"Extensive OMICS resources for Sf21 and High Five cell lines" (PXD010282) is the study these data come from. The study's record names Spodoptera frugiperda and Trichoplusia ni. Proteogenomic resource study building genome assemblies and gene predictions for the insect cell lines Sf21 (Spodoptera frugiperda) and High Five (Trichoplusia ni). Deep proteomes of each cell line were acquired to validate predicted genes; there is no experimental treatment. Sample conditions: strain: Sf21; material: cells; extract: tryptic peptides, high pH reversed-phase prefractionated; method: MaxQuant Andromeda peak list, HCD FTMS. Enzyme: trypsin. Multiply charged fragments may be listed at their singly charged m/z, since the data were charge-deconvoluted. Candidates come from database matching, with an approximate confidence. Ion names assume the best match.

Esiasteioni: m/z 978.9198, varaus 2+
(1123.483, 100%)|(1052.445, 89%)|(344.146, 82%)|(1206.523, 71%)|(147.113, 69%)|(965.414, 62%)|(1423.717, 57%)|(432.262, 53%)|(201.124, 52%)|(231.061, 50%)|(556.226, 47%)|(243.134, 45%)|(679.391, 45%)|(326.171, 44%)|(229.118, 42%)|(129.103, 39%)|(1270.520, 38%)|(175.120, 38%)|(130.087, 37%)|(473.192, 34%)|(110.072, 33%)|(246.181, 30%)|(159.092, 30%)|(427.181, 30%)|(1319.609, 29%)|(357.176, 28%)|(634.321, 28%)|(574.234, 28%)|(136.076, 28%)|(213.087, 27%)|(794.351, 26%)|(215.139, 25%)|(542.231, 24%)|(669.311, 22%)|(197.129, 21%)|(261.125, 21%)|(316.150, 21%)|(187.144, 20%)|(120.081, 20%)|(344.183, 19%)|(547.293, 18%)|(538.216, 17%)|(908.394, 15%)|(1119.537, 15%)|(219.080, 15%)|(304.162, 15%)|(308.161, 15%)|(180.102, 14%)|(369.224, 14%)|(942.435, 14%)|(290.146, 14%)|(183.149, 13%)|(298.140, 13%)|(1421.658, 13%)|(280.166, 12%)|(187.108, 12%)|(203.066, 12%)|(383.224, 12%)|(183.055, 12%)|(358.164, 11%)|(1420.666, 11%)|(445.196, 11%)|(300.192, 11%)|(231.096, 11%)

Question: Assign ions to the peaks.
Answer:
| m/z | ion |
|---|---|
| 129.103 | y1-H2O |
| 130.087 | y1-NH3 |
| 147.113 | y1 |
| 159.092 | imm W |
| 187.144 | int TL-CO |
| 197.129 | int TL-H2O |
| 201.124 | int DL-CO |
| 203.066 | a2 |
| 213.087 | int ET-H2O |
| 215.139 | int TL |
| 219.080 | int M[+15.9949]A |
| 229.118 | int DL |
| 231.061 | b2 |
| 231.096 | int ET |
| 243.134 | int LE |
| 246.181 | y2 |
| 261.125 | int LM[+15.9949] |
| 316.150 | a3 |
| 326.171 | int LET-H2O |
| 344.146 | b3 |
| 344.183 | int LET |
| 358.164 | int DLE |
| 432.262 | y3 |
| 445.196 | a4 |
| 473.192 | b4 |
| 547.293 | y4 |
| 556.226 | b5-H2O |
| 574.234 | b5 |
| 634.321 | y5 |
| 669.311 | b6-H2O |
| 794.351 | y6 |
| 908.394 | y7 |
| 965.414 | y8 |
| 1052.445 | y9 |
| 1123.483 | y10 |
| 1206.523 | y11-CH4SO |
| 1270.520 | y11 |
| 1319.609 | y12-CH4SO |

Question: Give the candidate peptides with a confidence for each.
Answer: DDLETLM[+15.9949]ASGNC[+57.0215]SDWVK
Reliability: secure, 99%
Not ruled out: none in contention

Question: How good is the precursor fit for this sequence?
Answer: Against the calculated m/z of 978.9193, the error is +0.5 ppm.